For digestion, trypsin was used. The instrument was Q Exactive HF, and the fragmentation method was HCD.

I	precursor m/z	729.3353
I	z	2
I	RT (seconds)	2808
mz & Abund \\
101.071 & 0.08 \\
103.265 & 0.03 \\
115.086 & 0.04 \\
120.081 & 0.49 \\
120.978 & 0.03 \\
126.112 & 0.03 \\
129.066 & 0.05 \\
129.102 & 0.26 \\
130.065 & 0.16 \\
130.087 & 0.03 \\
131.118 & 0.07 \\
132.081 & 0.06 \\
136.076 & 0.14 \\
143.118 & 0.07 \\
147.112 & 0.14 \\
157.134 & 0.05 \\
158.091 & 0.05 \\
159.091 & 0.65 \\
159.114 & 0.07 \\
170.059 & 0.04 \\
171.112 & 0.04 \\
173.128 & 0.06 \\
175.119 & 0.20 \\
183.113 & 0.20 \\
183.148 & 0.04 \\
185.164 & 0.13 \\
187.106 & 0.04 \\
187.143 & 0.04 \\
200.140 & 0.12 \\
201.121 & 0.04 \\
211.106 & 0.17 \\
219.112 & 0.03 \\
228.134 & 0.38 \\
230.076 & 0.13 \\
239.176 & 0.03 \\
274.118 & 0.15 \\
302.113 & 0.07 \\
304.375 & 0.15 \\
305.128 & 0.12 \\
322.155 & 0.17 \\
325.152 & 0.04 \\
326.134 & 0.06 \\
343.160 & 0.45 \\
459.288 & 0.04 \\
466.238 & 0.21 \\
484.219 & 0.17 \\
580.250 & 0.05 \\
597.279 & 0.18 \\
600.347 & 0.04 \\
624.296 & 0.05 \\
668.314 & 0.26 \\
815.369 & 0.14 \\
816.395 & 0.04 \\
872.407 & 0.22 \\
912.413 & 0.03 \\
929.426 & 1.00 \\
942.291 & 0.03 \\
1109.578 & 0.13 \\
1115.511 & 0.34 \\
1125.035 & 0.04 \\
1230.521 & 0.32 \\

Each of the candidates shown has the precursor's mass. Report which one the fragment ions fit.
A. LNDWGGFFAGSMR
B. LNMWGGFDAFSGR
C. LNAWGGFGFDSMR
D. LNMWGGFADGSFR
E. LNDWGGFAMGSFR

E = LNDWGGFAMGSFR.

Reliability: secure, 99%
Peak labels: 175.119: y1, 466.238: y4, 597.279: y5, 668.314: y6, 872.407: y8, 929.426: y9, 1115.511: y10, 1230.521: y11, 228.134: b2, 343.160: b3, 158.091: y1-NH3, 580.250: y5-NH3, 211.106: b2-NH3, 325.152: b3-H2O, 326.134: b3-NH3, 200.140: a2, 219.112: int FA, 230.076: int ND, 274.118: int DW-CO, 302.113: int DW, 120.081: immonium F, 159.091: immonium W